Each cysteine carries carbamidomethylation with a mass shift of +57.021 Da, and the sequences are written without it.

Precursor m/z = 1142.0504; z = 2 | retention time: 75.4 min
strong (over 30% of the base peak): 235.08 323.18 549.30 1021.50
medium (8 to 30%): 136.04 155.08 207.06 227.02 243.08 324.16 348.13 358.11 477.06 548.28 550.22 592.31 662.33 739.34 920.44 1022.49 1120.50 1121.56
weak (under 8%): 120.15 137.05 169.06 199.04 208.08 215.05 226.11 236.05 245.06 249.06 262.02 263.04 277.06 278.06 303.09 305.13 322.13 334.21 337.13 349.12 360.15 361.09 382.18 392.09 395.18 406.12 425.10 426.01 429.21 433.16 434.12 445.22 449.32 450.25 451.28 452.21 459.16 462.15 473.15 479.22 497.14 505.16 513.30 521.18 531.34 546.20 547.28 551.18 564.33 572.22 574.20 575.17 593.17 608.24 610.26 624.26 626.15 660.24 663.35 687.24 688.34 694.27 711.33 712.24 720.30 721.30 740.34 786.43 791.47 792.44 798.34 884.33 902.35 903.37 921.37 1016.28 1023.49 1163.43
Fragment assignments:
155.08 → y1 +K[Label:13C(6)15N(2)]
226.11 → y2 +A
323.18 → y3 +P
452.21 → y4 +E
549.30 → y5 +P
662.33 → y6 +I
791.47 → y7 +E
920.44 → y8 +E
1021.50 → y9 +T
1120.50 → y10 +V
235.08 → b2 +AY
348.13 → b3 +L
477.06 → b4 +E
592.31 → b5 +D
739.34 → b6 +F
902.35 → b7 +Y
1163.43 → b9 +NF
305.13 → y3-H2O
459.16 → b4-H2O
574.20 → b5-H2O
721.30 → b6-H2O
884.33 → b7-H2O
207.06 → a2
564.33 → a5
711.33 → a6
120.15 → imm F
136.04 → imm Y
550.22 → y5 13C
593.17 → b5 13C
663.35 → y6 13C
740.34 → b6 13C
921.37 → y8 13C
1022.49 → y9 13C
1121.56 → y10 13C
Proposed peptide: AYLEDFYNFVTEEIPEPAK[Label:13C(6)15N(2)], confident
Chemical formula: C101[13C]6H151N19[15N]2O34; Monoisotopic mass: 2282.0874 Da; Intensity explained: 64%; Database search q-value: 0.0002; Protein: V-type proton ATPase subunit d (VMA6, P32366); Position in protein: 187-205; Organism: Saccharomyces cerevisiae

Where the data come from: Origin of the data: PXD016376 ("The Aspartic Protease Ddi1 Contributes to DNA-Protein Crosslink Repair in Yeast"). The sample comes from Saccharomyces cerevisiae. The study asks whether the conserved aspartic protease Ddi1 helps repair DNA-protein crosslinks in budding yeast. Chromatin from yeast lacking WSS1 and DDI1, complemented with either wild-type DDI1 or the protease-dead ddi1-D220A and treated with hydroxyurea, was compared by SILAC proteomics. Conditions of this sample: material: chromatin fraction. Peptides were generated by digestion with trypsin. The peptide ions were fragmented by HCD; the mass spectrometer was Orbitrap Fusion. Fragment m/z values are accurate only to about 0.5.